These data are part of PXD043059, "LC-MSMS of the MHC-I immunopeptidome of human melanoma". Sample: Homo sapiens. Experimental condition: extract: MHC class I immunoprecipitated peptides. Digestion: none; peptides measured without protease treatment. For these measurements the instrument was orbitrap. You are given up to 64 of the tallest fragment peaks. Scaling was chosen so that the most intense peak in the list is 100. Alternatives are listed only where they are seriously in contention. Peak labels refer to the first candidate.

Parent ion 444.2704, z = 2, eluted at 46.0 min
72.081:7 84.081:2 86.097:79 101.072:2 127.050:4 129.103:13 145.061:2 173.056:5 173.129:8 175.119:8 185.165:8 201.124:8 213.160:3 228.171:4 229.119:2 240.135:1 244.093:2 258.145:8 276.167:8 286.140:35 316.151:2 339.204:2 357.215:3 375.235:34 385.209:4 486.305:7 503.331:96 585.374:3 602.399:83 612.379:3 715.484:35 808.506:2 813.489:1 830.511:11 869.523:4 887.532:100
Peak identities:
887.532,precursor
503.331,y4
602.399,y5
86.097,immonium L/I
286.140,b3
715.484,y6
375.235,y3
830.511,y7
258.145,a3
201.124,internal VT
173.129,internal VT-28
175.119,y1
276.167,y2
185.165,internal IV-28
72.081,immonium V
486.305,y4-17
173.056,b2
228.171,internal VK
385.209,b4
585.374,y5-17
612.379,b6
357.215,b7^2
213.160,internal IV
145.061,a2
229.119,internal DI
84.081,immonium K-17
813.489,y7-17
Suggested sequence: GDIVKVTR 99%
Mods: none; Molecular formula: C38H70N12O12; Precursor mass error: +3.0 ppm; Matched intensity: 95%; Protein match: Crk-like protein (CRKL, P46109); Protein positions: 261-268; Taxon: Homo sapiens; Measured neutral mass: 886.526 Da; Order taken from the database: none